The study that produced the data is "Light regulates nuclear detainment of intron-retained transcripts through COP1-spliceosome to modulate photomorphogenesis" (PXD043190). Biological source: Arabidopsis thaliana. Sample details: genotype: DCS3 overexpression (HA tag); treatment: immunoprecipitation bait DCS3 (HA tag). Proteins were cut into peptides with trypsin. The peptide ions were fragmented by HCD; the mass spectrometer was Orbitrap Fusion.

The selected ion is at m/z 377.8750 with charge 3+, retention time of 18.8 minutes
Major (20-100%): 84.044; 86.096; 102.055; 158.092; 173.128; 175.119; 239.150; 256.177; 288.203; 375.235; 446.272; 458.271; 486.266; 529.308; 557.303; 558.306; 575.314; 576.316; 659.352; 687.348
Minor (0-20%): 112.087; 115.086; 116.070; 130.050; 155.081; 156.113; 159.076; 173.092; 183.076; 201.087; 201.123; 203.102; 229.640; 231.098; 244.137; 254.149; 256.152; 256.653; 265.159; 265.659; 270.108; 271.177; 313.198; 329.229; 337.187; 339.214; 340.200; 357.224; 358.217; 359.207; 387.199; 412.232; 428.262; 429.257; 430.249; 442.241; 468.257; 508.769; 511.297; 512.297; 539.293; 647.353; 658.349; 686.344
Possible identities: {"VRTEAEASLR": "99%"}
Mass error: -1.1 ppm; Matched intensity: 75%; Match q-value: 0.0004; Order not fixed by the main ion series: V1-R2
Assignments: 84.044: immonium E-H2O | 86.096: immonium L/I | 102.055: immonium E | 112.087: immonium R-NH3 | 158.092: y1-NH3+ | 159.076: internal-AS | 173.092: internal-EA-CO | 173.128: internal-SL-CO | 175.119: y1+ | 183.076: internal-EA-H2O | 201.087: internal-EA | 201.123: internal-SL | 203.102: internal-TE-CO | 231.098: internal-TE | 239.150: b2-NH3+ | 256.177: b2+ | 271.177: y2-NH3+ | 288.203: y2+ | 329.229: a3+ | 339.214: b3-H2O+ | 340.200: b3-NH3+ | 357.224: b3+ | 375.235: y3+ | 387.199: internal-RTE | 428.262: y4-H2O+ | 446.272: y4+ | 458.271: a4+ | 468.257: b4-H2O+ | 486.266: b4+ | 529.308: a5+ | 539.293: b5-H2O+ | 557.303: b5+ | 575.314: y5+ | 658.349: a6+ | 686.344: b6+